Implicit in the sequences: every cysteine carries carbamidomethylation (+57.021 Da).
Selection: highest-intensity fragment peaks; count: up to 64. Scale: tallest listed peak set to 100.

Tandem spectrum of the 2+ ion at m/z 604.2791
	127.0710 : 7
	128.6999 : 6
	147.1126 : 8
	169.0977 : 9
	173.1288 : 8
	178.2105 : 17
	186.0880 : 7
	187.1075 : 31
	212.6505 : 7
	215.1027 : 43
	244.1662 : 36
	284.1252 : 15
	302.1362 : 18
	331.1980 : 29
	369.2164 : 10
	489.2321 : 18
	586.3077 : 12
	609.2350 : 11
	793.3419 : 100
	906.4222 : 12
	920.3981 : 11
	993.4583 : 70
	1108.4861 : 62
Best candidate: VDSIDDTMSPK (prob. 0.99)
Elemental formula: C49H82N12O21S | Species: Trichoplusia ni
Peaks accounted for: 793.3419: y7 | 993.4583: y9 | 1108.4861: y10 | 215.1027: b2 | 244.1662: y2 | 187.1075: a2 | 331.1980: y3 | 302.1362: b3 | 284.1252: b3-H2O | 906.4222: y8 | 147.1126: y1

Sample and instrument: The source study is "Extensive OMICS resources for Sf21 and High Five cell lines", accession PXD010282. The study covers Spodoptera frugiperda and Trichoplusia ni. The sample: strain: High Five; material: cells; extract: tryptic peptides, high pH reversed-phase prefractionated; method: MaxQuant Andromeda peak list, HCD FTMS. Proteolysis was carried out with trypsin. Where isotope peaks gave a fragment's charge, it was converted to its singly charged m/z.